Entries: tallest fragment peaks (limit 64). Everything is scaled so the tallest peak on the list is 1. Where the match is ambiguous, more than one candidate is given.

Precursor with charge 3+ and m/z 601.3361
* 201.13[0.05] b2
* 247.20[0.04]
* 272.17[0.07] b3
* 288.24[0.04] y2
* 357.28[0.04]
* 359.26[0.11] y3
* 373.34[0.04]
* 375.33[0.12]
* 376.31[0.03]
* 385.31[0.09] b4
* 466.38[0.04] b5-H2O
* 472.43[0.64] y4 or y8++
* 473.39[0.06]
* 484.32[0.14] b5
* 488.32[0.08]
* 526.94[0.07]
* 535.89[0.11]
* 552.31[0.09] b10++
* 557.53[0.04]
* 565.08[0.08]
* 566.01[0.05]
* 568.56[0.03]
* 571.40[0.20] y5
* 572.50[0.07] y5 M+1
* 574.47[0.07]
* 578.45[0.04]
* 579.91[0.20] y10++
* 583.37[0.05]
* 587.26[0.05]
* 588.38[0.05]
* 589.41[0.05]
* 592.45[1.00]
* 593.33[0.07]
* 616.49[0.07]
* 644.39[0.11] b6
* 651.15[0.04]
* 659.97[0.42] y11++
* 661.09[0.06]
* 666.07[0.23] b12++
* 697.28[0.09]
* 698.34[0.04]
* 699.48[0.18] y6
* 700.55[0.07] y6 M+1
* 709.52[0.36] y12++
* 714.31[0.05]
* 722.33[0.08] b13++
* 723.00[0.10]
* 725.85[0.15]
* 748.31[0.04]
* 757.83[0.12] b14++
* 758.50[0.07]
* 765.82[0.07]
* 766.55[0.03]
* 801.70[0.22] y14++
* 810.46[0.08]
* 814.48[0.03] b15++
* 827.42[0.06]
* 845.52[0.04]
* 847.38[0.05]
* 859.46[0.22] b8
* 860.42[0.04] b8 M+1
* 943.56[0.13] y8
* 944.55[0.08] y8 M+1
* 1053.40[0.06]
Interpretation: SLAIVC[+57.0215]SQPFQVIAIR
Est. probability: 99%
Modifications: carbamidomethylation on C6
Elemental formula: C81H136N22O22S
Monoisotopic mass: 1800.9920 Da
Precursor mass error: -3.1 ppm
Bonds covered: 12 of 15
Measured neutral mass: 1800.986 Da
Residues the ladder does not order: S1-L2, S7-Q8, P9-F10

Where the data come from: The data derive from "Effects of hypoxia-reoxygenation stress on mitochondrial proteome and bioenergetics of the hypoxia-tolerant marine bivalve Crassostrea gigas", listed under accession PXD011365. Sample source (organism): Magallana gigas. Sample details: material: gill mitochondria; extract: phosphoprotein-enriched mitochondrial proteins. The proteins had been digested by trypsin. Fragments were measured at unit resolution, so match them within 0.5 m/z.